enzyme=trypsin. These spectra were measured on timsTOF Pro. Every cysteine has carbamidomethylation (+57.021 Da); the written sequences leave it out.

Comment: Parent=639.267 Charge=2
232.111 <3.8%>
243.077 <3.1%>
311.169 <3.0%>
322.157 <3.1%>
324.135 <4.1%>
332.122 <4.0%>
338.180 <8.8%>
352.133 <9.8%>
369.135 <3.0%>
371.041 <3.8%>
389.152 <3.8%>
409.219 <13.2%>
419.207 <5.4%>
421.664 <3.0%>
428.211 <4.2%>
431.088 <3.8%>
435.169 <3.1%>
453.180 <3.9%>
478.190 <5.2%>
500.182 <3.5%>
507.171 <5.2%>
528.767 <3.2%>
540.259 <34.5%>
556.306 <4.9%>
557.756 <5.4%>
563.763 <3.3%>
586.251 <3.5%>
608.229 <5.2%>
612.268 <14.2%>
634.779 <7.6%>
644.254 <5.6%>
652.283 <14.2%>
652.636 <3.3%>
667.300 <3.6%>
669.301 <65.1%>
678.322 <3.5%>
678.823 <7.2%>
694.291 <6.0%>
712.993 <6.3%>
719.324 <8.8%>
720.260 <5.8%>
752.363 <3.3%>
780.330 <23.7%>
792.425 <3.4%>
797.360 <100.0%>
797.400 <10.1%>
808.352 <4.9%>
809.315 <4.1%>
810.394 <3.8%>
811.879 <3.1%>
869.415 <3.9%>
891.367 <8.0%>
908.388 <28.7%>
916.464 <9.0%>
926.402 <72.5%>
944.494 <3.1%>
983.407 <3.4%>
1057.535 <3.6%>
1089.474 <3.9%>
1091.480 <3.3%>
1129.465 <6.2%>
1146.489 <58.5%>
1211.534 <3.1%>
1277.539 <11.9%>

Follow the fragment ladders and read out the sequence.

Precursor at m/z 639.267 and 2+, hence neutral mass 1276.519 Da.

y ladder, starting at 19.018 for water plus a proton, read from the C-terminus:
y2 338.180: +319.162 = a gap consistent with R + Y
y3 409.219: +71.039 = A
y4 540.259: +131.040 = M
y5 669.301: +129.042 = E
y6 797.360: +128.059 = Q
y7 926.402: +129.042 = E
y8 1089.474: +163.072 = Y
y9 1146.489: +57.015 = G
Difference between MH+ and the last y ion: 131.04 = M

Together the steps give MGYEQEMA[319.162 Da], with each open stretch written as its mass.

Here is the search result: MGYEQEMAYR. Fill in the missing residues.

YR accounts for the 319.162 gap (calc. 319.164).
Calculated mass 1276.522 Da; observed 1276.519 Da.

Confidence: 99%
Identified fragments: 338.180 [y2]; 409.219 [y3]; 540.259 [y4]; 669.301 [y5]; 797.360 [y6]; 926.402 [y7]; 1089.474 [y8]; 1146.489 [y9]; 352.133 [b3]; 780.330 [y6-NH3]; 908.388 [y7-H2O]; 1129.465 [y9-NH3]; 720.260 [b6-H2O]; 324.135 [a3]; 389.152 [internal-QEM]; 478.190 [internal-GYEQ]